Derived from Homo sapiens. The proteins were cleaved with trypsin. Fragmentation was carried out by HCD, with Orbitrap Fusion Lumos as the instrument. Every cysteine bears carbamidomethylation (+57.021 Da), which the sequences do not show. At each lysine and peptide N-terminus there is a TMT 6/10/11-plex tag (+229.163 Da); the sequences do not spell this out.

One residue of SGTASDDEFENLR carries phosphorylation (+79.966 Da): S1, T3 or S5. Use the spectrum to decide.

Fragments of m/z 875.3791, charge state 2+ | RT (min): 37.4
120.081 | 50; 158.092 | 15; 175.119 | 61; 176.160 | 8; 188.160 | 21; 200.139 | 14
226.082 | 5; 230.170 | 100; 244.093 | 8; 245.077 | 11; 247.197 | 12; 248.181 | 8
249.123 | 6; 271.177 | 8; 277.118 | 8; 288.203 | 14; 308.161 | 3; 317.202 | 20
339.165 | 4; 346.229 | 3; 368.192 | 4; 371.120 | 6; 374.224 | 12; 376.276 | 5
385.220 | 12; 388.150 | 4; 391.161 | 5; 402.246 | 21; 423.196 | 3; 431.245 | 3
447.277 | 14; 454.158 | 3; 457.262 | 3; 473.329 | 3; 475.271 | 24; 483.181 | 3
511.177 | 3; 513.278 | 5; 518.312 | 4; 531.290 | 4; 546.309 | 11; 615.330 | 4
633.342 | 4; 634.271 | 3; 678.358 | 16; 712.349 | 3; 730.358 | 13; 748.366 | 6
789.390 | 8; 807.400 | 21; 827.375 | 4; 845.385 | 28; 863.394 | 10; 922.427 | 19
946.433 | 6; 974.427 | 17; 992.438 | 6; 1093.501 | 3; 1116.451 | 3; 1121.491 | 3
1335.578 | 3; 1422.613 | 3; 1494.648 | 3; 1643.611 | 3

The signal assigned to b3 at 475.271 and b4 at 546.309 is compatible with S5 and not with T3. Take b1 at 317.202, b2 at 374.224 and b3 at 475.271: this evidence fits S5 and not S1. Answer: S5 (SGTAS(+79.97)DDEFENLR).

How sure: confident, 99%
Peak annotations:
175.119 → y1
288.203 → y2
402.246 → y3
531.290 → y4
678.358 → y5
807.400 → y6
922.427 → y7
317.202 → b1
374.224 → b2
475.271 → b3
546.309 → b4
158.092 → y1-17
271.177 → y2-17
385.220 → y3-17
513.278 → y4-18
789.390 → y6-18
1335.578 → y12-98
457.262 → b3-18
615.330 → b5-98
730.358 → b6-98
845.385 → b7-98
974.427 → b8-98
1121.491 → b9-98
346.229 → a2
447.277 → a3
518.312 → a4
226.082 → internal EN-18
244.093 → internal EN
245.077 → internal DE
249.123 → internal EF-28
277.118 → internal EF
391.161 → internal FEN
120.081 → immonium F
230.170 → whole tag